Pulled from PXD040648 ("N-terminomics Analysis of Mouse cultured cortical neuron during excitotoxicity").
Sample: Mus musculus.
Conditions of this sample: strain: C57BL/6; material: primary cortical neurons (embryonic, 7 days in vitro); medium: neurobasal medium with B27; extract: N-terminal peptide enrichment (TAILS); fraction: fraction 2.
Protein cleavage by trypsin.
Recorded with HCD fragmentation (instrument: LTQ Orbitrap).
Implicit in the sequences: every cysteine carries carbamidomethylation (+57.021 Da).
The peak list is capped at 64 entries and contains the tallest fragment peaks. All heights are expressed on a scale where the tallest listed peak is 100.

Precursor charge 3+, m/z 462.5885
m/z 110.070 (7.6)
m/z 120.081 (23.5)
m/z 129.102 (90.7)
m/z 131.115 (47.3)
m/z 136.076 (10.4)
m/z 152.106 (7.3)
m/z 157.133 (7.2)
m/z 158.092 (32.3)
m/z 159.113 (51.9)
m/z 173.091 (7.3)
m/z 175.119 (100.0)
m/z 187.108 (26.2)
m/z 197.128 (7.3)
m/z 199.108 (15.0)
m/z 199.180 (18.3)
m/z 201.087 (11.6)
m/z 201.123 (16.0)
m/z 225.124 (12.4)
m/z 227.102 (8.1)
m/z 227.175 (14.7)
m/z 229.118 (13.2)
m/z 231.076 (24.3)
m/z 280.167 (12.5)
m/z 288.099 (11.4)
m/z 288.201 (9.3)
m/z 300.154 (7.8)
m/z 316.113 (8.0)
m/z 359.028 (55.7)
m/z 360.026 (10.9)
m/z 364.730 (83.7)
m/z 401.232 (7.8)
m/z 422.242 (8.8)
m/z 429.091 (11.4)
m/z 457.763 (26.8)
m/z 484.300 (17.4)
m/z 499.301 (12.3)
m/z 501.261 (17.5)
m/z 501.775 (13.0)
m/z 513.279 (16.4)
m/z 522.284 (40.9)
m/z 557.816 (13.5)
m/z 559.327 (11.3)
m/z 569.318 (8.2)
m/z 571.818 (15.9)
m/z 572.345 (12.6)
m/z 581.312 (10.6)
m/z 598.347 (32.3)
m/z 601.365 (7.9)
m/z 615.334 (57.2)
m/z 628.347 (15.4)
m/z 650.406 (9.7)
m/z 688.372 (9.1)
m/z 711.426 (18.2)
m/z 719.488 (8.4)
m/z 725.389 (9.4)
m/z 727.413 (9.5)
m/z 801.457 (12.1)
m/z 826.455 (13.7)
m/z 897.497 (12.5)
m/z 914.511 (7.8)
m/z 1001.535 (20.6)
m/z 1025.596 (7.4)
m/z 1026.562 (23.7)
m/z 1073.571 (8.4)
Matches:
- (+28.03)-QSVEADINGLRR: probable, 90%
Monoisotopic mass: 1384.7423 Da
Intensity explained: 57%
Bond coverage: 7 of 11
Neutral mass: 1384.744 Da
Stretches of unproven order: I7-R11
Annotated peaks: 129.102 (a1), 158.092 (y1-NH3), 159.113 (int(SV-CO)), 173.091 (int(EA-CO)), 175.119 (y1), 187.108 (int(SV)), 201.087 (int(EA)), 201.123 (int(VE-CO)), 227.102 (b2-NH3), 229.118 (int(VE)), 300.154 (int(VEA)), 316.113 (int(EAD)), 364.730 (y6^2), 422.242 (y7^2), 457.763 (y8^2), 484.300 (y4-NH3), 513.279 (y9-H2O^2), 522.284 (y9^2), 571.818 (y10^2), 598.347 (y5-NH3), 615.334 (y11^2), 711.426 (y6-NH3), 826.455 (y7-NH3), 897.497 (y8-NH3), 914.511 (y8)